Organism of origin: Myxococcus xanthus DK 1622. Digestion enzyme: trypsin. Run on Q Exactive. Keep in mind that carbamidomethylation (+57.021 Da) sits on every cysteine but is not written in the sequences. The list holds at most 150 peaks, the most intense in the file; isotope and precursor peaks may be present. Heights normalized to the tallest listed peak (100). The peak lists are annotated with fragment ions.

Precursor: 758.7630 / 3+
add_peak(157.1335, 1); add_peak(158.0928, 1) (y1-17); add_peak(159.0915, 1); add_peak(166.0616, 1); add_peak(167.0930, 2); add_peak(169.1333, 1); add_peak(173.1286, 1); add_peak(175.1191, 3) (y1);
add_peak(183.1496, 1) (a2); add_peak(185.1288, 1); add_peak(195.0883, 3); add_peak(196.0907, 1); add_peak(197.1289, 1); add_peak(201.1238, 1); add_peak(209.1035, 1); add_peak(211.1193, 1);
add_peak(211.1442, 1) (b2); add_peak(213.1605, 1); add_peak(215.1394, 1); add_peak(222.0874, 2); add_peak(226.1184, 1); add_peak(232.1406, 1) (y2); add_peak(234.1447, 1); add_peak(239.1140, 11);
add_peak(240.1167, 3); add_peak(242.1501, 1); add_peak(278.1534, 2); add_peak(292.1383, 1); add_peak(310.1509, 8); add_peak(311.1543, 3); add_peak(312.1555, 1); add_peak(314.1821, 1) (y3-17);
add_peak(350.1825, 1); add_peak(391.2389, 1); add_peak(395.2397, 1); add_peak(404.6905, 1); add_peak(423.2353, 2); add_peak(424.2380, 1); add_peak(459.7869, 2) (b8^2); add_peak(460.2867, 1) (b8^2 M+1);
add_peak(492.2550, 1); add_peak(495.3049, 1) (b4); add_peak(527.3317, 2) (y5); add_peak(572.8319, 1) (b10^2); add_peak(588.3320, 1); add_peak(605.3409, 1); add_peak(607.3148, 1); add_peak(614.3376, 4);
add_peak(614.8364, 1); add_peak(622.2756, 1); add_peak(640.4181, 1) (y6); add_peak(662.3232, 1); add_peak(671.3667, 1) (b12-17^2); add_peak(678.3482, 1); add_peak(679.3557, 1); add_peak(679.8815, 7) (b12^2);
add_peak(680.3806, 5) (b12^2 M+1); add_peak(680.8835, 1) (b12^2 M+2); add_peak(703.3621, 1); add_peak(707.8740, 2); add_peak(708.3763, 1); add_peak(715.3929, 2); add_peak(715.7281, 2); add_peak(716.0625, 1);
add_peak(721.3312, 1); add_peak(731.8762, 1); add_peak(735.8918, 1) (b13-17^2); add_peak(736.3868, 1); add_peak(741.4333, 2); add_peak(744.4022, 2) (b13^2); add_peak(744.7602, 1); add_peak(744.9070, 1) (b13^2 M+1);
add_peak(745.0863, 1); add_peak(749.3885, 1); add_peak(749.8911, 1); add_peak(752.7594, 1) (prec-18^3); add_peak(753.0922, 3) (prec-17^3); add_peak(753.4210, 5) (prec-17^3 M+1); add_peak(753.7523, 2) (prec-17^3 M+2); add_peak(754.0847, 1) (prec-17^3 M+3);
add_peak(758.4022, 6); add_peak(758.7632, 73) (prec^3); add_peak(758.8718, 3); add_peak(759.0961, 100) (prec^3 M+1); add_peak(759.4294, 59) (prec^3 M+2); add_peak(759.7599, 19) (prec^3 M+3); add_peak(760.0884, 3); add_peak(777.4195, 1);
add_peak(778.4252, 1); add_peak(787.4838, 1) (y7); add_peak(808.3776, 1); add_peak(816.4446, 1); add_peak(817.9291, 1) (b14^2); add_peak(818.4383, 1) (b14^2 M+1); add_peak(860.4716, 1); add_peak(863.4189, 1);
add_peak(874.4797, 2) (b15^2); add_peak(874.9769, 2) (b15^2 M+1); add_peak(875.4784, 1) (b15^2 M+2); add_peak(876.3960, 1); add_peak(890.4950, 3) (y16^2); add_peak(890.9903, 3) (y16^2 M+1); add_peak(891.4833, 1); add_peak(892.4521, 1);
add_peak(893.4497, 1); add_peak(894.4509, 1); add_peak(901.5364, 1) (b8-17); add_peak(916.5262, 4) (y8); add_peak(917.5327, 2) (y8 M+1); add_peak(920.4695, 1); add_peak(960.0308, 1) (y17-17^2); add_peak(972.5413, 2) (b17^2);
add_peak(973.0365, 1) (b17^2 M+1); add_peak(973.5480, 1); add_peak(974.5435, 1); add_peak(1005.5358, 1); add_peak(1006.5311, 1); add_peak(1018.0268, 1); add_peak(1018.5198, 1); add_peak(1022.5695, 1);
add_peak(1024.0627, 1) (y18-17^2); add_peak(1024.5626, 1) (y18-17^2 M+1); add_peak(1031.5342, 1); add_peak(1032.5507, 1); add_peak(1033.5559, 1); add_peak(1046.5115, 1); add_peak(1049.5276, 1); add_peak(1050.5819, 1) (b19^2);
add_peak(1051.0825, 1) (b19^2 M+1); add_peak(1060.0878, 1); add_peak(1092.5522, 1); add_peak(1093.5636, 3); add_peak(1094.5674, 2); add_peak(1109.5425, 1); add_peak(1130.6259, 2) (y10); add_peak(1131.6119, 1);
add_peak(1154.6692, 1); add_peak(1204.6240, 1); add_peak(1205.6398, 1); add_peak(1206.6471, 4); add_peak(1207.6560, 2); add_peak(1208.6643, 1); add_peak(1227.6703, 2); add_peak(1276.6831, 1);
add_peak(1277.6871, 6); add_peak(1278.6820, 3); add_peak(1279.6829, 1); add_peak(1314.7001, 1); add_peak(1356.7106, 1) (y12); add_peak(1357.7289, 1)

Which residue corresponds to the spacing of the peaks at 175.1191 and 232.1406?
Observed 57.0215, residue mass 57.0215, matched to glycine (G).

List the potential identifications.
{"LPQRPVARPEVDEFLPVVGR": 0.99}
Probable second peptide in the scan: AAVPSHYHVSPPLMDVEVSLK, 3+, precursor 759.40. Ions: b3 242.15, b8 863.42, y9 1033.56, y11 1227.67, y12 1314.70